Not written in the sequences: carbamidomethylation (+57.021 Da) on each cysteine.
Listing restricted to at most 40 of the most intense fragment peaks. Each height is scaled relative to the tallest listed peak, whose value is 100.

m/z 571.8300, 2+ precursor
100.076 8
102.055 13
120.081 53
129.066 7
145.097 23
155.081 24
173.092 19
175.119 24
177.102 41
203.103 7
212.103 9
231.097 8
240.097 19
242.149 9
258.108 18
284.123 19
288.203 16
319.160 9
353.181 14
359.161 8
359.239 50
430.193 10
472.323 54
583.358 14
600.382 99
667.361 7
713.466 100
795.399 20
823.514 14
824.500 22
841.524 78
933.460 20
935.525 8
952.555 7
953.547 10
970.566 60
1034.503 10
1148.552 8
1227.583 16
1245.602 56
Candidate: ATEQLQIALR
Confidence: confident
PTMs: none
Formula: C49H87N15O16
Calculated mass: 1141.6455 Da
Mass error: -0.1 ppm
Explained intensity: 70%
Bonds covered: 8 of 9
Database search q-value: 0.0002
Precursor neutral mass: 1141.645 Da
Labelled peaks:
| m/z | ion |
|---|---|
| 175.119 | y1 |
| 288.203 | y2 |
| 359.239 | y3 |
| 472.323 | y4 |
| 600.382 | y5 |
| 713.466 | y6 |
| 841.524 | y7 |
| 970.566 | y8 |
| 173.092 | b2 |
| 430.193 | b4 |
| 583.358 | y5-17 |
| 824.500 | y7-17 |
| 952.555 | y8-18 |
| 953.547 | y8-17 |
| 155.081 | b2-18 |
| 284.123 | b3-18 |
| 145.097 | a2 |
| 203.103 | internal-TE-28 |
| 231.097 | internal-TE |
| 240.097 | internal-EQ-18 |
| 242.149 | internal-QL |
| 258.108 | internal-EQ |
| 102.055 | E immonium |

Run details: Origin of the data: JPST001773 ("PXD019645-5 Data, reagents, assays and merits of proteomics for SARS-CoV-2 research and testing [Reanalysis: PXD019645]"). The protease here was trypsin. What were the spectra measured on? Orbitrap Fusion Lumos.